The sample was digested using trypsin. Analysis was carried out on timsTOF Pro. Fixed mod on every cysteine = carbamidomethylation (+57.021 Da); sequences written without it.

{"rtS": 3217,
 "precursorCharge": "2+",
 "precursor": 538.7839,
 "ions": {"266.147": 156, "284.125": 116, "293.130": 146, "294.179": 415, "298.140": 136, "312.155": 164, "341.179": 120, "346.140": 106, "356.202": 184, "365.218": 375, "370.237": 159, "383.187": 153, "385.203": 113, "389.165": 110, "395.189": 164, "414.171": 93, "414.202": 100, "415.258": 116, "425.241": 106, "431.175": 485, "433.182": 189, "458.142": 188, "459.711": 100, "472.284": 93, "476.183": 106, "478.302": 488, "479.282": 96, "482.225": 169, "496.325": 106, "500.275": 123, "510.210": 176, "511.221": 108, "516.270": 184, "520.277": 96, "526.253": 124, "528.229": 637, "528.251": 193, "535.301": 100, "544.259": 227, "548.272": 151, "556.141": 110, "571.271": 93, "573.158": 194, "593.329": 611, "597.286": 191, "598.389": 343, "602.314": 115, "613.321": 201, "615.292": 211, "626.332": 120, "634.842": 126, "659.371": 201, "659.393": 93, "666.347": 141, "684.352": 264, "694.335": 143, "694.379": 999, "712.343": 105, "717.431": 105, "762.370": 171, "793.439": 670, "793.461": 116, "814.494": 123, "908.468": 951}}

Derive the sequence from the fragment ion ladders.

Taking the precursor at m/z 538.7839 with its charge of 2+, we get a neutral mass of 1075.553 Da.

Reading the y ions from the C-terminus, with water plus a proton (19.018) as the start:
y2 294.179: +275.161 = tentatively F + K, order unknown
y3 365.218: +71.039 = A
y4 478.302: +113.084 = L/I
y5 593.329: +115.027 = D
y6 694.379: +101.050 = T
y7 793.439: +99.060 = V
y8 908.468: +115.029 = D
Gap from the last y ion to MH+: 168.09 = tentatively A + P, order unknown

Reading the b ions from the N-terminus, with a proton (1.007) as the start:
b? 284.125: +283.118 = tentatively P + W, order unknown
b? 383.187: +99.062 = V
b? 712.343: +329.156 = residues left unassigned
Mass difference, last b ion to MH+ minus H2O: 346.21 = residues left unassigned

Partial sequence: <gap 168.09>DVTDLA<gap 275.161>. I and L are not distinguished.

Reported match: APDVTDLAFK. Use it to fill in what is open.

The gap of 168.09 is AP, calculated 168.090.
The gap of 275.161 is FK, calculated 275.163.
Total: 1075.555 Da calculated, 1075.553 Da from the precursor.

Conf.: 99%
Peaks accounted for: 284.13 is b3, 294.18 is y2, 312.16 is int PDV, 365.22 is y3, 383.19 is b4, 431.18 is int DVTD, 478.30 is y4, 528.23 is int PDVTD, 593.33 is y5, 684.35 is a7, 694.34 is b7-H2O, 694.38 is y6, 712.34 is b7, 793.44 is y7, 908.47 is y8